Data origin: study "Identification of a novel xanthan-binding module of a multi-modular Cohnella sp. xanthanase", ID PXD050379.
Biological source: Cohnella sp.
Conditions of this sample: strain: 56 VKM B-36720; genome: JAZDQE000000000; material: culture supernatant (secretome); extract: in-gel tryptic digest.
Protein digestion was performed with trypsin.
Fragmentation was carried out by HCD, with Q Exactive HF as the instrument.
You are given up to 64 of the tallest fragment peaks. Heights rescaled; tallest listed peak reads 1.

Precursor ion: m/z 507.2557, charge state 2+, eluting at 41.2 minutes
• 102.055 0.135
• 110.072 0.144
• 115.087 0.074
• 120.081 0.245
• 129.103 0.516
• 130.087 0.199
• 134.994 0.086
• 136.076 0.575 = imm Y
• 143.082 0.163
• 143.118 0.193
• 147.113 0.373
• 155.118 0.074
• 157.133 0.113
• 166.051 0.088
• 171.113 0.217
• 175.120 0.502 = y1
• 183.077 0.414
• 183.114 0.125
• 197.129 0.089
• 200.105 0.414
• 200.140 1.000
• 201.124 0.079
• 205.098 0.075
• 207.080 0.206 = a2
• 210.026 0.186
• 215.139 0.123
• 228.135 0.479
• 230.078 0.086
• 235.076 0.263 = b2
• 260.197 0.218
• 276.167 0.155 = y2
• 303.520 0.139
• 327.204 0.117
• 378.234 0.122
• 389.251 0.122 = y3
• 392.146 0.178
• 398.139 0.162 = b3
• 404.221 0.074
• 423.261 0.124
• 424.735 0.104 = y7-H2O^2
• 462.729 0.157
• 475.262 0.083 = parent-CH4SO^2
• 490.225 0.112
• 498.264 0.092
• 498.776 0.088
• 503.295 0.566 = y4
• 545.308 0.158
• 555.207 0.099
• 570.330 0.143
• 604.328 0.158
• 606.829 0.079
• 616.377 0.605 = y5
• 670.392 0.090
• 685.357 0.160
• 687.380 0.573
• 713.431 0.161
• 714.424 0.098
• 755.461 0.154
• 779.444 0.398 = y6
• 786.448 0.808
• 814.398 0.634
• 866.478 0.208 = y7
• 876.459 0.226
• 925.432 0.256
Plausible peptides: {"M(ox)SYLNITR": "90%"}
PTMs: oxidation on M1; Molecular formula: C43H72N12O14S; Calculated monoisotopic mass: 1012.5012 Da; Share of listed intensity explained: 27%; Cleavages seen: 7 of 7; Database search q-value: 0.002